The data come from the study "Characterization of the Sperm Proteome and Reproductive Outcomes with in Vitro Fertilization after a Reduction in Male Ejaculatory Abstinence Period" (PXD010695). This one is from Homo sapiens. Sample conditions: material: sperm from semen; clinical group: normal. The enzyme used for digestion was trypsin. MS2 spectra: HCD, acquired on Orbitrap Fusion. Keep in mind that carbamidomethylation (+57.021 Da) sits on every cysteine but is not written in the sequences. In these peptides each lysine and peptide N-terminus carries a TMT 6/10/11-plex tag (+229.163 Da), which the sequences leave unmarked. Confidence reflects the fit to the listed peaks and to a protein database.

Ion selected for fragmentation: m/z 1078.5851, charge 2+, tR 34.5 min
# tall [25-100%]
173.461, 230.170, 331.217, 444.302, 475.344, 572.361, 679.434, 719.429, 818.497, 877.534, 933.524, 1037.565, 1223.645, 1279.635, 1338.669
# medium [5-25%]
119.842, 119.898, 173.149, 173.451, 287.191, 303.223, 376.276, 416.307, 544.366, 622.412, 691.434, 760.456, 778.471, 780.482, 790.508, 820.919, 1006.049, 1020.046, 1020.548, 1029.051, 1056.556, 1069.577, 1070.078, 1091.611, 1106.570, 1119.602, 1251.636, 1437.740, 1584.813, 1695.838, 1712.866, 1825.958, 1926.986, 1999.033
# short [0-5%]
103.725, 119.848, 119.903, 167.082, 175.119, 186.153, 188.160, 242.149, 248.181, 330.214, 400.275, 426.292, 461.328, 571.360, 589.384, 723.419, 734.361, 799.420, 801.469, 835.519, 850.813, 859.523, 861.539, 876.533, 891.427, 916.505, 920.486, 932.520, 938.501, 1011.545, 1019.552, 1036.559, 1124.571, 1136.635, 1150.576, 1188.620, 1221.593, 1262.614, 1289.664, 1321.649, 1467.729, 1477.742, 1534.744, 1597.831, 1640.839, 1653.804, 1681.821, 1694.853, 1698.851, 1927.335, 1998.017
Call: TIQFVDWCPTGFKV, 0.99
Calculated mass: 2155.1542 Da; Bond coverage: 13 of 13; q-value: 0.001; Observed mass: 2155.156 Da; Termini: one end was not made by the enzyme; Order not shown by the fragments: none
Fragment matches: 230.170 whole tag; 242.149 int IQ; 303.223 a1; 331.217 b1; 416.307 a2; 426.292 b2-H2O; 444.302 b2; 475.344 y2; 544.366 a3; 572.361 b3; 622.412 y3; 679.434 y4; 691.434 a4; 719.429 b4; 760.456 int PTGFK; 780.482 y5; 790.508 a5; 801.469 b5-NH3; 818.497 b5; 859.523 y6-H2O; 877.534 y6; 916.505 b6-NH3; 933.524 b6; 1019.552 y7-H2O; 1020.046 b13^2+; 1020.548 y7-NH3; 1037.565 y7; 1069.577 precursor-H2O^2+; 1070.078 precursor-NH3^2+; 1091.611 a7; 1119.602 b7; 1223.645 y8; 1251.636 a8; 1262.614 b8-NH3; 1279.635 b8; 1321.649 y9-NH3; 1338.669 y9; 1437.740 y10; 1477.742 b10; 1534.744 b11; 1584.813 y11; 1681.821 b12; 1694.853 y12-H2O; 1695.838 y12-NH3; 1712.866 y12; 1825.958 y13